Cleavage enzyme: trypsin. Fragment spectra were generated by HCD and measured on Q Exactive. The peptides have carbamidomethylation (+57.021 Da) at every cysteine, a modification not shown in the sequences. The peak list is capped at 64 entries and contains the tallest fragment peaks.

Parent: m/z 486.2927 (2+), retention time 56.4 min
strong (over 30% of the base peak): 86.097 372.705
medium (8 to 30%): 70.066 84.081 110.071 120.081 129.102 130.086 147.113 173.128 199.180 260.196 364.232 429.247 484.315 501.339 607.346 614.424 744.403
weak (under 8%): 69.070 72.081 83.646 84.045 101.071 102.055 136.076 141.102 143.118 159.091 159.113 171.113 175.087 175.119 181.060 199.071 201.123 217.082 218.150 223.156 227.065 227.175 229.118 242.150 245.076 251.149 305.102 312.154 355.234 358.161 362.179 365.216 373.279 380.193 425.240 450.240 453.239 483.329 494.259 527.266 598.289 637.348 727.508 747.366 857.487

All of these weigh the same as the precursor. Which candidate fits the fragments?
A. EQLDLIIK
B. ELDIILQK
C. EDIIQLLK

Candidate C.

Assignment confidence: 0.98
Fragment matches: y1 = 147.113; y2 = 260.196; y3 = 373.279; y4 = 501.339; y5 = 614.424; y6 = 727.508; b2 = 245.076; b3 = 358.161; y1-H2O = 129.102; y1-NH3 = 130.086; y4-H2O = 483.329; y4-NH3 = 484.315; b2-H2O = 227.065; b4-H2O = 453.239; a1 = 102.055; a2 = 217.082; int(II-CO) = 199.180; int(DI-CO) = 201.123; int(II) = 227.175; int(DI) = 229.118; int(IQ) = 242.150; int(IIQ) = 355.234; imm E-H2O = 84.045; imm K-NH3 = 84.081; imm L/I = 86.097; imm Q = 101.071